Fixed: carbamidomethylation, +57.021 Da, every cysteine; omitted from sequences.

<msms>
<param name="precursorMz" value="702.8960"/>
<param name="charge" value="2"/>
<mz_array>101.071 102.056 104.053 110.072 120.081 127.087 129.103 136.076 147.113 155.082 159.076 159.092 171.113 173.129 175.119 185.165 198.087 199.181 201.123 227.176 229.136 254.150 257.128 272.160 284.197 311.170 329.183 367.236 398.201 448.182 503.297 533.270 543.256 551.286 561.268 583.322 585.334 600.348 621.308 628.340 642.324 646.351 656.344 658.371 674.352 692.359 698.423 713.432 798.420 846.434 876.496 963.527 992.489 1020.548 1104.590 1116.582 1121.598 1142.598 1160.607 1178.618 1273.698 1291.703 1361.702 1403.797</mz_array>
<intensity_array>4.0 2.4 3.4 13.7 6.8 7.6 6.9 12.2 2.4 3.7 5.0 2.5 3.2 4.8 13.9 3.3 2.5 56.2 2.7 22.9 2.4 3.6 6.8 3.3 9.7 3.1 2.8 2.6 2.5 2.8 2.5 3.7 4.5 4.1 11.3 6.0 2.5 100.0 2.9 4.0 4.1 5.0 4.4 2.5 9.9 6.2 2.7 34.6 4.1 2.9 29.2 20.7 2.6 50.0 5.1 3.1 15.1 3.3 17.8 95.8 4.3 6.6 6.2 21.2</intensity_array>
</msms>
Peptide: ILGTGSYLPTQVR - leaning or IIGTGSYLPTQVR - doubtful
Fragment ions (best match): 101.07 (Q immonium), 136.08 (Y immonium), 159.08 (int GT), 171.11 (int LG), 175.12 (y1), 199.18 (a2), 227.18 (b2), 254.15 (int LGT-H2O), 272.16 (int LGT), 284.20 (b3), 311.17 (int TQV-H2O), 329.18 (int TQV), 367.24 (b4-H2O), 503.30 (y4), 583.32 (y5-NH3), 600.35 (y5), 646.35 (y12++), 674.35 (b7-H2O), 692.36 (b7), 713.43 (y6), 876.50 (y7), 963.53 (y8), 1020.55 (y9), 1121.60 (y10), 1160.61 (y11-H2O), 1178.62 (y11), 1273.70 (y12-H2O), 1291.70 (y12)

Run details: Sample species: Enterobacter cloacae. Sample details: strain: ATCC 23355; material: cell lysate; extract: streptavidin enrichment of click-labelled proteins. Digestion enzyme: trypsin. Recorded on Q Exactive Plus. Fragments with a clear isotope pattern were recalculated as singly charged ions.